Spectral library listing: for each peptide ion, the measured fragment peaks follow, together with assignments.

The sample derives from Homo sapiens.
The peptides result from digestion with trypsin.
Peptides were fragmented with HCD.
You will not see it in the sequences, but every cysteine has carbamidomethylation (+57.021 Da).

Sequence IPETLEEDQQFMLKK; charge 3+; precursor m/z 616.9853
110.071;21
120.081;49 "F immonium"
129.065;12
129.102;72 "y1-H2O"
130.086;29 "y1-NH3"
136.076;33
147.113;47 "y1"
157.134;26
165.054;16
169.061;16
175.119;13
182.081;57
183.113;11
183.149;34 "a2"
185.128;49
185.164;17
186.087;15
187.144;20
199.108;42
200.103;18
211.144;28 "b2"
215.138;18
227.102;46
228.134;13
242.186;16
243.134;12
244.092;15
253.118;25
256.165;15
275.207;43 "y2"
310.139;17 "PET-H2O internal"
310.176;21
328.149;33 "PET internal"
357.176;10
375.703;10
388.292;26 "y3"
389.700;16
398.713;15
413.240;10 "a4"
423.223;10 "b4-H2O"
427.255;54
441.234;22 "b4"
453.249;28 "y7-NH3(2+)"
474.304;23
480.261;10
519.272;10 "y8(2+)"
519.337;28 "y4"
552.270;10
570.271;25
573.282;20
579.289;100 "y14(3+)"
587.387;14
595.228;11
615.382;10
639.307;15 "y10-H2O(2+)"
641.335;14
648.310;19 "y10(2+)"
658.429;20
666.400;54 "y5"
676.286;14
683.359;13 "b6"
686.423;16
694.295;27
699.321;23 "PETLEE internal"
704.851;24 "y11(2+)"
705.364;20
755.384;67 "y12(2+)"
761.438;27
762.430;11
768.422;21
777.430;19 "y6-NH3"
778.402;21
779.388;10
789.361;27
793.258;13
794.462;25 "y6"
796.433;10
802.388;10
807.379;32
810.902;15 "y13-H2O(2+)"
811.398;16 "y13-NH3(2+)"
814.342;25
819.903;37 "y13(2+)"
833.488;16
848.466;77
850.436;26
859.930;11 "y14-NH3(2+)"
867.455;36
868.436;65 "y14(2+)"
905.489;15 "y7-NH3"
922.522;26 "y7"
927.435;15 "b8"
958.476;17
976.527;22
1005.536;27
1021.513;16
1037.536;23 "y8"
1047.563;28
1166.590;27 "y9"
1295.631;22 "y10"
Conf.: near certain